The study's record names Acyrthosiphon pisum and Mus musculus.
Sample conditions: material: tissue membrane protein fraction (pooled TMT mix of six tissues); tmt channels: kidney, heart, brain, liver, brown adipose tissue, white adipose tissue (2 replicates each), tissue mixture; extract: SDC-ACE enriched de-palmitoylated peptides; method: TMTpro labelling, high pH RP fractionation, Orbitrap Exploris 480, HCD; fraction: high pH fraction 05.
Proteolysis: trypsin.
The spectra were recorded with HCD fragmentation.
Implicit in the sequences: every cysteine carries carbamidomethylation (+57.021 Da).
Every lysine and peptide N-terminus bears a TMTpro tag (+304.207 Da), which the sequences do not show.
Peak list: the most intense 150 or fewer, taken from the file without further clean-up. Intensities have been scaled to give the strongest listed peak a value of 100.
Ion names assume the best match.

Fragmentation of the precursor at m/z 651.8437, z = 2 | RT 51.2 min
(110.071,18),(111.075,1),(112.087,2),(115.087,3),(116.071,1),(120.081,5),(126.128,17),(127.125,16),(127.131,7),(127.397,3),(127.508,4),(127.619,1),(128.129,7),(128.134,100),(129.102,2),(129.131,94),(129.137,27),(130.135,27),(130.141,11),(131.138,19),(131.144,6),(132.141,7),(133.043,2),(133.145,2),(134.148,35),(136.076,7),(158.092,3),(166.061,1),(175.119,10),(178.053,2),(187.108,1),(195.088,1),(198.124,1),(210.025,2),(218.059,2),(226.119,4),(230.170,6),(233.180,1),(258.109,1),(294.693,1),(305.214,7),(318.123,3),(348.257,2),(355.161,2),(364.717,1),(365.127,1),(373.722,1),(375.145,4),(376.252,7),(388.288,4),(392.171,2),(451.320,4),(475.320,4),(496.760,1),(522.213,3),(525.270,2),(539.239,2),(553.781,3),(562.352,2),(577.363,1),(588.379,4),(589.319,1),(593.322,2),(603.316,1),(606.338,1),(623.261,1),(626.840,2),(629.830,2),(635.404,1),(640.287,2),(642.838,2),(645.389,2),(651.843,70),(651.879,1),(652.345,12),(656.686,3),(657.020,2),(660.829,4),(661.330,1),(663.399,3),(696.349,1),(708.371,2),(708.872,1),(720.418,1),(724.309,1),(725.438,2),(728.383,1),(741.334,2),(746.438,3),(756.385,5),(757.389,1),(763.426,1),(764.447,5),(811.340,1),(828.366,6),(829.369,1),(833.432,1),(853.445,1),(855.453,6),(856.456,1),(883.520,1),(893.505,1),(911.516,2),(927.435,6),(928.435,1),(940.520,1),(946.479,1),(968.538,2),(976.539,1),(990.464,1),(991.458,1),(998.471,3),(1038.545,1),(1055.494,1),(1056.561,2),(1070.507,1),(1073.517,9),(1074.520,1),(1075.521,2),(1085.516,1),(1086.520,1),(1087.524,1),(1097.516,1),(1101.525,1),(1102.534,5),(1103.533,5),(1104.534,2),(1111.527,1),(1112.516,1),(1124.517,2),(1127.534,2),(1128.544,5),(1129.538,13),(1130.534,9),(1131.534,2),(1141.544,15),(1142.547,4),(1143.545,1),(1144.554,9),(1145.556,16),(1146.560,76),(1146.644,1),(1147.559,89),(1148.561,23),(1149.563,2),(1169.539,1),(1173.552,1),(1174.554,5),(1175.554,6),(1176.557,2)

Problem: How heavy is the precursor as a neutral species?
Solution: It is 1301.673 Da, since (m/z − 1.00728) × 2 gives that value.

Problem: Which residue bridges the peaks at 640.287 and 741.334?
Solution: Difference 101.047, in line with threonine (T) (residue mass 101.048).

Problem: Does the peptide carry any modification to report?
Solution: Modifications to report: none.

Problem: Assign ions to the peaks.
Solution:
mz,ion
112.087,imm(R-NH3)
120.081,imm(F)
126.128,reporter
127.125,reporter
127.131,reporter
128.129,reporter
128.134,reporter
129.131,reporter
129.137,reporter
130.135,reporter
130.141,reporter
131.138,reporter
131.144,reporter
132.141,reporter
133.043,imm(C(cam))
133.145,reporter
134.148,reporter
158.092,y1-NH3
175.119,y1
305.214,tag ion
318.123,y2-NH3
348.257,a1
375.145,y3-NH3
376.252,b1
392.171,y3
475.320,b2
522.213,y4-NH3
539.239,y4
562.352,b3
623.261,y5-NH3
635.404,a4
640.287,y5
642.838,precursor-H2O^2
645.389,b4-H2O
651.843,precursor^2
652.345,precursor^2 13C
663.399,b4
724.309,y6-NH3
741.334,y6
746.438,b5-H2O
764.447,b5
811.340,y7-NH3
828.366,y7
829.369,y7 13C
883.520,a6
893.505,b6-H2O
911.516,b6
927.435,y8
928.435,y8 13C
968.538,b7

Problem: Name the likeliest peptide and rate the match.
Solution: AVSTTFGCR, probability 99%

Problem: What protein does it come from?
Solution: Disco-interacting protein 2 homolog A (Dip2a, Q8BWT5, Mus musculus), residues 1259 to 1267.

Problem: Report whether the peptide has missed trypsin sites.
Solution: Zero missed sites.

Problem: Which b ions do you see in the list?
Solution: b1, b2, b3, b4, b5, b6 and b7.

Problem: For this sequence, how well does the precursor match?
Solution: The mass error is +0.4 ppm, as the calculated m/z is 651.8434.